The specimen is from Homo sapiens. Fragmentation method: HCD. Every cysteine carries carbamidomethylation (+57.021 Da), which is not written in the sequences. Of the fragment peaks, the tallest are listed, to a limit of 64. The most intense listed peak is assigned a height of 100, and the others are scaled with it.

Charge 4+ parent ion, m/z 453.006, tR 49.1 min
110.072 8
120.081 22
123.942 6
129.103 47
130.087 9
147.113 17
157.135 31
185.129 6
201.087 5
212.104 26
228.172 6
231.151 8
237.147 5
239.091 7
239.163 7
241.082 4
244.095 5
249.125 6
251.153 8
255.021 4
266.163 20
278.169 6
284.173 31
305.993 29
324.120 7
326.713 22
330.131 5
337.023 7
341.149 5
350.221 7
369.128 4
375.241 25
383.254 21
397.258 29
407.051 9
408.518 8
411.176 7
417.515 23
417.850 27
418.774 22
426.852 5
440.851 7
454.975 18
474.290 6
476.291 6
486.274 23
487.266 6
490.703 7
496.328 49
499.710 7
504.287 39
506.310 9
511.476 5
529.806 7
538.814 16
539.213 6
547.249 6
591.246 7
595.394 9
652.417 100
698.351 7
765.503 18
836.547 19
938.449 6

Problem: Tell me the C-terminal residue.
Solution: Lysine, K.

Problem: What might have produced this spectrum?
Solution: KVFEPNEEALGVVLHK (99%)

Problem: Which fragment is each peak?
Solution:
- 147.113: y1+
- 284.173: y2+
- 397.258: y3+
- 496.328: y4+
- 595.394: y5+
- 652.417: y6+
- 326.713: y6++
- 765.503: y7+
- 383.254: y7++
- 836.547: y8+
- 418.774: y8++
- 228.172: b2+
- 375.241: b3+
- 504.287: b4+
- 129.103: y1-H2O+
- 130.087: y1-NH3+
- 266.163: y2-H2O+
- 474.290: y9-H2O++
- 538.814: y10-H2O++
- 486.274: b4-H2O+
- 698.351: b6-NH3+
- 476.291: a4+
- 157.135: int AL-CO
- 185.129: int AL
- 201.087: int EA
- 212.104: int PN
- 244.095: int NE
- 251.153: int LH
- 330.131: int EEA
- 341.149: int EPN
- 350.221: int VLH
- 110.072: immonium H
- 120.081: immonium F